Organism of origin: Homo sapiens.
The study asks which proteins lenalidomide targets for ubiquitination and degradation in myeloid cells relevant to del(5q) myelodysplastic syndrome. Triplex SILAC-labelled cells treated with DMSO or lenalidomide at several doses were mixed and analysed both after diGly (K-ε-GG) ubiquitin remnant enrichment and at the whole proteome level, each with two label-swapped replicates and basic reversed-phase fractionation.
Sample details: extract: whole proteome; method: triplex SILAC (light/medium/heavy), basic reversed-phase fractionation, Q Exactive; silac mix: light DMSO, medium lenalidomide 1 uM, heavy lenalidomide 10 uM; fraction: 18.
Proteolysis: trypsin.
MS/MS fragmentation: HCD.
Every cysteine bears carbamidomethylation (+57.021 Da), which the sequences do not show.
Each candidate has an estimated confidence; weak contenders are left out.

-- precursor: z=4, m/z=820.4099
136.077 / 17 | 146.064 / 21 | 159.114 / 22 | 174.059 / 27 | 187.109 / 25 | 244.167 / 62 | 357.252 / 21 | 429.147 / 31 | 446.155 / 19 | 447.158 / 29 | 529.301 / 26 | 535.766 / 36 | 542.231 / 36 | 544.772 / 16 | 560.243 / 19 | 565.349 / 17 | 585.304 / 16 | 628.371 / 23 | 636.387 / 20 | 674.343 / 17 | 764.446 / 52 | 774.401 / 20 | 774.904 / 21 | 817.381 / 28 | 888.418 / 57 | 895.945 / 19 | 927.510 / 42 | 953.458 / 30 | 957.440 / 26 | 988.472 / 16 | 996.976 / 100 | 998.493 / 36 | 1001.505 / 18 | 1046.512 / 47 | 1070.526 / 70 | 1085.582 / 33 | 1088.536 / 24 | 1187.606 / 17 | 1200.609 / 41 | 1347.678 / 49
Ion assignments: y2 +PK (244.17), y3 +L (357.25), y5 +AH (565.35), y6 +A (636.39), y8 +GA (764.45), y9 +Y (927.51), y11 +SA (1085.58), y12 +D (1200.61), y13 +F (1347.68), y13(2+) (674.34), y15(2+) +SL (774.40), y17(2+) +DQ (895.95), y18(2+) +D (953.46), y19(2+) +S (996.98), y20(2+) +V (1046.51), b1 +[Acetyl]-M (174.06), b4 +DGT (447.16), b5 +I (560.24), b7 +KE (817.38), b8 +A (888.42), b9 +L (1001.51), b10 +S (1088.54), b10(2+) (544.77), b11 +V (1187.61), b4-H2O (429.15), b5-H2O (542.23), b10-H2O (1070.53), b10-H2O(2+) (535.77), b11-H2O(2+) (585.30), a1 (146.06), int(SV-CO) (159.11), int(SV) (187.11), int(SDDQ) (446.16), Imm-Y (136.08), y15(2+) 13C (774.90)
Ranking:
* [Acetyl]-MDGTIKEALSVVSDDQSLFDSAYGAAAHLPK, probability 99%
Molecular formula: C143H224N36O50S | Calculated monoisotopic mass: 3277.5813 Da | Source protein: Friend leukemia integration 1 transcription factor (FLI1, Q01543) | Observed mass: 3277.610 Da